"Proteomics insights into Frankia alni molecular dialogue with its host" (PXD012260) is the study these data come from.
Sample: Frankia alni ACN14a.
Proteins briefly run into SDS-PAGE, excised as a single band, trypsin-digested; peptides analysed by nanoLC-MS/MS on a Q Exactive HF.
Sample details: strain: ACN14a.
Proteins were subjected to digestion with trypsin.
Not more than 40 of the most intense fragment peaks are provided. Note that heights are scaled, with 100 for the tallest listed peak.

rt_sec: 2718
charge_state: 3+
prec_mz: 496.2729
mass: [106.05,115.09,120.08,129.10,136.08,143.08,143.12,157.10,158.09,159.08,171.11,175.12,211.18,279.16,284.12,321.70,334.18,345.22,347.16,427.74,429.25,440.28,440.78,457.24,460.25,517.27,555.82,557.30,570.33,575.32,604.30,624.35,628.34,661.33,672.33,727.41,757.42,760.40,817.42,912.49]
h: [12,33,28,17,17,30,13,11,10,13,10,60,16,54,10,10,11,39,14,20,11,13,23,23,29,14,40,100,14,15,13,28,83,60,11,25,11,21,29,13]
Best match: AAGYLVNAVAPDAVR
Certainty: very high
Calculated mass: 1485.7940 Da | Mass error: +1.9 ppm | Explained intensity: 58% | Bond coverage: 8 of 14 | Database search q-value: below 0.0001 | Source protein: Acetylornithine aminotransferase (argD, Q0RFA9) | Location: 358-372 | Taxon: Frankia alni | Residues the ladder does not order: G3-V6, N7-A8, A13-V14
Ion assignments: 557.30 y5 | 628.34 y6 | 175.12 y1 | 279.16 y5++ | 345.22 y3 | 115.09 a2 | 143.08 b2 | 460.25 y4 | 727.41 y7 | 760.40 b8 | 136.08 imm Y | 575.32 b6 | 912.49 y9 | 143.12 internal AV-CO | 334.18 internal GYL | 672.33 b7-NH3 | 284.12 internal APD | 171.11 internal AV | 158.09 y1-NH3
Apparently also in the isolation window: TGAAGVIVGVGSGLGDR/3 at m/z 495.94, with 159.08 b2 | 347.16 y3 | 457.24 b6 | 517.27 y5 | 570.33 b7 | 604.30 y6 | 661.33 y7 | 817.42 y9